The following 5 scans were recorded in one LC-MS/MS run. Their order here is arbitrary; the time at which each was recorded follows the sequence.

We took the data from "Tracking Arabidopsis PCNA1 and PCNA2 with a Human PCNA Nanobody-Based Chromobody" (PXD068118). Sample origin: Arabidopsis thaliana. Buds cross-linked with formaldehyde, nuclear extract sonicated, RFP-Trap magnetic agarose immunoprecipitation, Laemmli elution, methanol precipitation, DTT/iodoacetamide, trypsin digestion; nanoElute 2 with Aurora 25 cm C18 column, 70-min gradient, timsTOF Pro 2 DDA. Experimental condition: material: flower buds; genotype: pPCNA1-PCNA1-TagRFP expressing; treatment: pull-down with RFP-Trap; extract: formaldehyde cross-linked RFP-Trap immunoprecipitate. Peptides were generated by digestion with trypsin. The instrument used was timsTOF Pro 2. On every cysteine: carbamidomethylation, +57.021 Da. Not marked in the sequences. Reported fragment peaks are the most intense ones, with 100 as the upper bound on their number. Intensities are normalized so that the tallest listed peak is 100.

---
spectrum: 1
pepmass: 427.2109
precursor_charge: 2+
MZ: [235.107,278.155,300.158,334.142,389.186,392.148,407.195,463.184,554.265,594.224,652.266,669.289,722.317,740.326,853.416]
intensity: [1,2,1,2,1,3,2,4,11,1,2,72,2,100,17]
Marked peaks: y(2) at 278.155; y(3) at 407.195; y(4) at 554.265; y(5) at 669.289; y(6) at 740.326; b(3) at 300.158; y(3)-H2O at 389.186; y(5)-NH3 at 652.266; y(6)-H2O at 722.317; parent at 853.416; int. ADF at 334.142; int. DFE at 392.148; int. ADFE at 463.184
Proposed peptide: IADFEMK, probability 0.99
RT (min): 27.2

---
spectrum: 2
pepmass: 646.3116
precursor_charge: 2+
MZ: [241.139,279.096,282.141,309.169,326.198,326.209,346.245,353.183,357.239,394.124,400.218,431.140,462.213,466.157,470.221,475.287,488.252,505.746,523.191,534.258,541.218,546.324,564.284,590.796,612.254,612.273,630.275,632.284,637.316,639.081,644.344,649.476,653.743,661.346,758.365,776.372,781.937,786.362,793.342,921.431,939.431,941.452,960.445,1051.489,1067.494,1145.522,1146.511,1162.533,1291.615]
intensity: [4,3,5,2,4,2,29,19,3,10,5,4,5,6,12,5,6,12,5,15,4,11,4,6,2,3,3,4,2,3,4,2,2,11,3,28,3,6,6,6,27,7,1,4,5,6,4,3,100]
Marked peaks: y(3) at 346.245; y(4) at 475.287; y(5) at 546.324; y(6) at 661.346; y(7) at 776.372; y(8) at 939.431; y(8)^2 at 470.221; y(9)^2 at 505.746; y(10) at 1067.494; y(10)^2 at 534.258; y(11)^2 at 590.796; b(3) at 282.141; b(4) at 353.183; b(11) at 1145.522; y(7)-H2O at 758.365; y(8)-H2O at 921.431; parent-H2O^2 at 637.316; parent at 1291.615; int. YD at 279.096; int. YDD at 394.124; int. AEKA at 400.218; int. DDAE at 431.140
Proposed peptide: [-17.0265]-QIGAYDDAEKAK, probability 0.99
RT (min): 20.3

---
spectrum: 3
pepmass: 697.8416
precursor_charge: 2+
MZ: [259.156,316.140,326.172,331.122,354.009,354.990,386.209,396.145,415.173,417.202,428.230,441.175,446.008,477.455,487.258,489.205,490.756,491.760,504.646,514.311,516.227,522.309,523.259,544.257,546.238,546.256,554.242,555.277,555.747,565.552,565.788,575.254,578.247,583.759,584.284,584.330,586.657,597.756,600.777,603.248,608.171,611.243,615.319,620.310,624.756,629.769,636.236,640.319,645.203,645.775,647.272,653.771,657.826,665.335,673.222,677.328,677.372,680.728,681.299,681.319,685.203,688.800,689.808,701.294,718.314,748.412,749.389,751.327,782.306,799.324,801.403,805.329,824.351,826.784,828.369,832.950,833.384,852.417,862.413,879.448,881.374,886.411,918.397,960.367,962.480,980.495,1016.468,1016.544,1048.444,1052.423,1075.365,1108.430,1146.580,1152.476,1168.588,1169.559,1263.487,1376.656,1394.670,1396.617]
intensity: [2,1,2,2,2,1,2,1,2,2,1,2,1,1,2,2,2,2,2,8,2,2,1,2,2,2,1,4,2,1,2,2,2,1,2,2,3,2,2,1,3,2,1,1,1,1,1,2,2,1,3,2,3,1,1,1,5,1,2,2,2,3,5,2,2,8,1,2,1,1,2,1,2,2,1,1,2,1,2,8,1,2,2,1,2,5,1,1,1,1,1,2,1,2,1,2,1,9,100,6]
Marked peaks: y(4) at 514.311; y(5) at 677.372; y(6) at 748.412; y(7) at 879.448; y(8) at 980.495; y(8)^2 at 490.756; y(9)^2 at 555.277; b(5) at 516.227; b(6) at 647.272; b(7) at 718.314; b(8) at 881.374; y(7)-NH3 at 862.413; y(8)-H2O at 962.480; parent at 1394.670
Proposed peptide: EVGETMAYPNRK, probability 0.99
RT (min): 14.7

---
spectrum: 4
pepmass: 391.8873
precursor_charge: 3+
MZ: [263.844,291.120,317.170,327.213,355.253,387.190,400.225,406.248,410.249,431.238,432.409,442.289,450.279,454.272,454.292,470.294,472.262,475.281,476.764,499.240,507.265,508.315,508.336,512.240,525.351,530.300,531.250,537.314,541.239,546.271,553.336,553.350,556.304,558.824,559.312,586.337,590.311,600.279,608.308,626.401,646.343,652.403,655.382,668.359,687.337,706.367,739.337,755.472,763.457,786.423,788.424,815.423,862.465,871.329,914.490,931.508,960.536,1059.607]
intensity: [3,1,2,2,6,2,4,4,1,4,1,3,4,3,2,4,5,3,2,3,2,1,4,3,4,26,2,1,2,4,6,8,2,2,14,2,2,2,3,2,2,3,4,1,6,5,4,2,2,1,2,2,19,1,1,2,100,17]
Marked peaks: y(4) at 507.265; y(5) at 608.308; y(7)^2 at 431.238; y(8) at 960.536; y(9) at 1059.607; y(9)^2 at 530.300; y(10)^2 at 558.824; y(8)-NH3^2 at 472.262
Proposed peptide: GGVVRPTVTCK, probability 0.85 / none of these, probability 0.15
RT (min): 13.3

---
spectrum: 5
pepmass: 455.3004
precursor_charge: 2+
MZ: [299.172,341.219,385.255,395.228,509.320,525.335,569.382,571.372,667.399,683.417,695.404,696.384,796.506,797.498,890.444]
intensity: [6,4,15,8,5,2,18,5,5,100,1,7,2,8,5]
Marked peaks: y(3) at 385.255; y(5) at 569.382; y(6) at 683.417; y(7) at 796.506; b(3) at 341.219; b(5) at 525.335; int. NLA at 299.172
Proposed peptide: LINLALPR, probability 0.99
RT (min): 52.8